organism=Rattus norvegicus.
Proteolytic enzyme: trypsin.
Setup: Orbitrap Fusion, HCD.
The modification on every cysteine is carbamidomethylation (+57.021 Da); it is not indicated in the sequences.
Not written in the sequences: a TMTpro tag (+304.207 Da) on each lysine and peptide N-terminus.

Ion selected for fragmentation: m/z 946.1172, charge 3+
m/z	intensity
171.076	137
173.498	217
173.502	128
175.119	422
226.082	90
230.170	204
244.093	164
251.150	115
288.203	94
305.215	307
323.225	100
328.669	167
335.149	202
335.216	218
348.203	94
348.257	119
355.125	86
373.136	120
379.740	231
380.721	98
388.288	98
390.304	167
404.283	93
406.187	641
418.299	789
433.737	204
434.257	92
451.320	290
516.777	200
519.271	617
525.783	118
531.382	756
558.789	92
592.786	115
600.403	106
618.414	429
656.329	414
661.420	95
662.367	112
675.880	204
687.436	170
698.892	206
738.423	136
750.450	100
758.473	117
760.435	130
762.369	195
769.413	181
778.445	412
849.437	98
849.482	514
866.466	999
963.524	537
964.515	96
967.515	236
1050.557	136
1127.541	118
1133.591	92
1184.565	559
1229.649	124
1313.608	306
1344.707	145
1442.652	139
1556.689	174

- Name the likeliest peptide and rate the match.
  1) IISCANSTENEEGCTPLHLACR	secure, 99%

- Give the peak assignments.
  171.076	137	?
173.498	217	?
173.502	128	?
175.119	422	y1
226.082	90	int EN-H2O
230.170	204	?
244.093	164	int EN
251.150	115	int LH
288.203	94	?
305.215	307	whole tag
323.225	100	?
328.669	167	y5(2+)
335.149	202	y2
335.216	218	?
348.203	94	int PLH
348.257	119	?
355.125	86	int ENE-H2O
373.136	120	int ENE
379.740	231	?
380.721	98	?
388.288	98	?
390.304	167	a1
404.283	93	?
406.187	641	y3
418.299	789	b1
433.737	204	y7(2+)
434.257	92	?
451.320	290	?
516.777	200	?
519.271	617	y4
525.783	118	?
531.382	756	b2
558.789	92	?
592.786	115	y10(2+)
600.403	106	b3-H2O
618.414	429	b3
656.329	414	y5
661.420	95	?
662.367	112	?
675.880	204	?
687.436	170	?
698.892	206	?
738.423	136	?
750.450	100	a4
758.473	117	?
760.435	130	b4-H2O
762.369	195	?
769.413	181	y6
778.445	412	b4
849.437	98	y7-NH3
849.482	514	b5
866.466	999	y7
963.524	537	b6
964.515	96	?
967.515	236	y8
1050.557	136	b7
1127.541	118	y9
1133.591	92	b8-H2O
1184.565	559	y10
1229.649	124	?
1313.608	306	y11
1344.707	145	?
1442.652	139	y12
1556.689	174	y13

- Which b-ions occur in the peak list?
  b1, b2, b3, b4, b5, b6 and b7.